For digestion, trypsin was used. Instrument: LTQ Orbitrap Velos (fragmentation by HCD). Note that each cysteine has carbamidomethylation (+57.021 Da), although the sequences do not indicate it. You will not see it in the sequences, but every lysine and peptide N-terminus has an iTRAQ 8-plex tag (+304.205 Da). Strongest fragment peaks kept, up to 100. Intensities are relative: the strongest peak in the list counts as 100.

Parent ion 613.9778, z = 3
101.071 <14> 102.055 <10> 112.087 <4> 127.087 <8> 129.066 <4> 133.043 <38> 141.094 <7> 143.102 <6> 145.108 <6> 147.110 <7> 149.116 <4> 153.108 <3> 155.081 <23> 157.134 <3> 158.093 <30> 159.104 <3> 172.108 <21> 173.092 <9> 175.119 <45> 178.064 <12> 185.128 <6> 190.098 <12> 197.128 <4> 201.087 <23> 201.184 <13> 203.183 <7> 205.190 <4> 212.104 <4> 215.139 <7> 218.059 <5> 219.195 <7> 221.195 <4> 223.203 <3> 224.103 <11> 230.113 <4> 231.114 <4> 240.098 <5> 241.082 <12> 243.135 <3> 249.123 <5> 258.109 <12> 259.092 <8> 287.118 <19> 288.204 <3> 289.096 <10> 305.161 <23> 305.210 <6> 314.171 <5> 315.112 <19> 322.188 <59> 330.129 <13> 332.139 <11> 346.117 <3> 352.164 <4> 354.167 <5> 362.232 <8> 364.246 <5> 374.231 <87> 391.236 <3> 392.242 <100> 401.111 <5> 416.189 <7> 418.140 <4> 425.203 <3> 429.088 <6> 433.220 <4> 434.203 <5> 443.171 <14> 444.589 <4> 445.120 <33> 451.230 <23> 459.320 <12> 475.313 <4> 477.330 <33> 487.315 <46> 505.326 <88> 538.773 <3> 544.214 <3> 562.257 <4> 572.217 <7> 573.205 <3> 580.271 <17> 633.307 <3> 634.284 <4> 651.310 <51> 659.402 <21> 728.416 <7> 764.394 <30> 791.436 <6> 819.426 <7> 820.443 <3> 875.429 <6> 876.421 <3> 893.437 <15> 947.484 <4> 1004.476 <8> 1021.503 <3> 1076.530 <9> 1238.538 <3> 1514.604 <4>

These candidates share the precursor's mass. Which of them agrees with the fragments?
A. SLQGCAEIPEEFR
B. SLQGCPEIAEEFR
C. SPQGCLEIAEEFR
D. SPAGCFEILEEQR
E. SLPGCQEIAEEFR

Option: E; peptide: SLPGCQEIAEEFR. Number of matched b and y ions: 6 for A, 11 for B, 10 for C, 2 for D and 15 for E.

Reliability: 0.99
Interpreted peaks:
ion	m/z
Q immonium	101.071
E immonium	102.055
R-NH3 immonium	112.087
int(PG-CO)	127.087
C(cam) immonium	133.043
int(PG)	155.081
int(IA-CO)	157.134
y1-NH3+	158.093
int(AE-CO)	173.092
y1+	175.119
int(IA)	185.128
int(AE)	201.087
int(EI-CO)	215.139
int(GC)	218.059
int(QE-CO)	230.113
int(QE-H2O)	240.098
int(EE-H2O)	241.082
int(EI)	243.135
int(QE)	258.109
int(EE)	259.092
int(CQ)	289.096
y2-NH3+	305.161
cleaved tag	305.210
int(EIA)	314.171
int(PGC)	315.112
y2+	322.188
int(AEE)	330.129
int(GCQ)	346.117
a1+	364.246
b1+	392.242
int(CQE)	418.140
y3-H2O+	433.220
y3-NH3+	434.203
int(PGCQ)	443.171
y3+	451.230
a2+	477.330
b2-H2O+	487.315
b2+	505.326
y4-H2O+	562.257
int(PGCQE)	572.217
y4+	580.271
y5-H2O+	633.307
y5-NH3+	634.284
y5+	651.310
b4+	659.402
y6+	764.394
a5+	791.436
b5+	819.426
b5+ iso1	820.443
y7-H2O+	875.429
y7-NH3+	876.421
y7+	893.437
b6+	947.484
y8-NH3+	1004.476
y8+	1021.503
b7+	1076.530
y10+	1238.538